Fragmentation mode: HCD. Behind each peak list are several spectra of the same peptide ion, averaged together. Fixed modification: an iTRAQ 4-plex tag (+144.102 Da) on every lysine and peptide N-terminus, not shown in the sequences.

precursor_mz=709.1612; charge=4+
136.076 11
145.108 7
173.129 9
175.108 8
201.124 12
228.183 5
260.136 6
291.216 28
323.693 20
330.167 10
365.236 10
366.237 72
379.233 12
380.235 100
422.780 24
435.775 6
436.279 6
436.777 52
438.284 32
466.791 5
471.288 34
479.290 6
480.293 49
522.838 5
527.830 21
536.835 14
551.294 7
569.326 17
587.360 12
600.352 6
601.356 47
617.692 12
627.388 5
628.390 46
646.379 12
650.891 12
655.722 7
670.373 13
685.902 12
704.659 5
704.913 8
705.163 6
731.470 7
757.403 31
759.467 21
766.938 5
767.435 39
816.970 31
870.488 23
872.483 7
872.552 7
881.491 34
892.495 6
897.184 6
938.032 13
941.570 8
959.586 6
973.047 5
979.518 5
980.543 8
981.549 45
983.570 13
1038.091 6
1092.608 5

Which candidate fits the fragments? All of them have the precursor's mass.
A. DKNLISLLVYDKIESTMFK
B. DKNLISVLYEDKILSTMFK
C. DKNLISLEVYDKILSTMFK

(C)

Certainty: 99%
What each peak is: y1 = 291.22 | y2 = 438.28 | y3 = 569.33 | y4 = 670.37 | y5 = 757.40 | y6 = 870.49 | y7 = 983.57 | y8²⁺ = 628.39 | y9²⁺ = 685.90 | y10²⁺ = 767.44 | y11²⁺ = 816.97 | y12²⁺ = 881.49 | y13²⁺ = 938.03 | y14²⁺ = 981.55 | y15²⁺ = 1038.09 | b1 = 260.14 | b3 = 646.38 | b3²⁺ = 323.69 | b4 = 759.47 | b4²⁺ = 380.24 | b5 = 872.55 | b5²⁺ = 436.78 | b6 = 959.59 | b6²⁺ = 480.29 | b7²⁺ = 536.84 | b8²⁺ = 601.36 | b9²⁺ = 650.89 | b12³⁺ = 617.69 | y12-H2O²⁺ = 872.48 | b6-H2O = 941.57 | b6-H2O²⁺ = 471.29 | b7-H2O²⁺ = 527.83 | a4 = 731.47 | precursor-H2O⁴⁺ = 704.66 | precursor-NH3⁴⁺ = 704.91 | int. IS-CO = 173.13 | int. IS = 201.12 | int. SLE = 330.17 | int. YDK = 551.29 | immonium Y = 136.08 | intact tag = 145.11 | precursor-NH3⁴⁺ 13C = 705.16